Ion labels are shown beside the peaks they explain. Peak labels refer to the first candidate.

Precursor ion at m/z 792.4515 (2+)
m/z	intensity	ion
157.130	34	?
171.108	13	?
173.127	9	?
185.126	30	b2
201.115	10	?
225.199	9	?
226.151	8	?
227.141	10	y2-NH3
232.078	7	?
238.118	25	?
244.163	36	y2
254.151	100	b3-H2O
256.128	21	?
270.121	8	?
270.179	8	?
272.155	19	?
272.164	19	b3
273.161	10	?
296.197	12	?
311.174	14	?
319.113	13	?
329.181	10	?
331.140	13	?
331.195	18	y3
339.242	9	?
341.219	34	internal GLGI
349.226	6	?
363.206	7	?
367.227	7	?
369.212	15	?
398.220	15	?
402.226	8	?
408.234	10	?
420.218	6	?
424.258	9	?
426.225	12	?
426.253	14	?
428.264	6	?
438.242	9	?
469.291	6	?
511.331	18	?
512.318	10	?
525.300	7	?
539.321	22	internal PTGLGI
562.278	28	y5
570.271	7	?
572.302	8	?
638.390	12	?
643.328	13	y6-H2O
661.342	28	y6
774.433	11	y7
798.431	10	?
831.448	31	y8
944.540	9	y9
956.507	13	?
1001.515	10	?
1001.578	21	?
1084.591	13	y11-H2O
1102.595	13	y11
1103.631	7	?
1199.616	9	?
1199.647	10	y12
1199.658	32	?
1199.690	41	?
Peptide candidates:
1. ALSLPTGLGIVC(cam)ASPK | 0.99
Mods: carbamidomethylation on C12
Chemical formula: C70H122N18O21S
Theoretical neutral mass: 1582.8753 Da
Explained intensity: 42%
Backbone bonds with an ion: 11 of 15
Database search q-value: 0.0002
Protein's organism: Arabidopsis thaliana
Precursor neutral mass: 1582.888 Da
Order taken from the database: A1-L2, T6-G7, C12-A13, P15-K16

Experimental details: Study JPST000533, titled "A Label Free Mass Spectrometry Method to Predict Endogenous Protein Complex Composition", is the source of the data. The sample originates from Arabidopsis thaliana. The proteins were cleaved with trypsin.